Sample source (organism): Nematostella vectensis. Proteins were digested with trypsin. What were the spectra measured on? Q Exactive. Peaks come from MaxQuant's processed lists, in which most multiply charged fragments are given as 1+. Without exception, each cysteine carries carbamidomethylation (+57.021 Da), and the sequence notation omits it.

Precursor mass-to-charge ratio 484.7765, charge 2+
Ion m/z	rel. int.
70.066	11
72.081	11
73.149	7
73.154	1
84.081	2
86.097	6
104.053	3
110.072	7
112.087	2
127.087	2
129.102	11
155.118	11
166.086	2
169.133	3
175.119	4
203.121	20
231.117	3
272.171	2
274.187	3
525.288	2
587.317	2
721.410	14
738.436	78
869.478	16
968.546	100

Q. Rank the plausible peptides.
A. {"VMPVNRPR": "98%"}

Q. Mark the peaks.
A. imm(P) (70.066) | imm(V) (72.081) | imm(M) (104.053) | imm(R-NH3) (112.087) | y1 (175.119) | a2 (203.121) | b2 (231.117) | y2 (272.171) | y4-NH3 (525.288) | y6-NH3 (721.410) | y6 (738.436) | y7 (869.478) | precursor (968.546)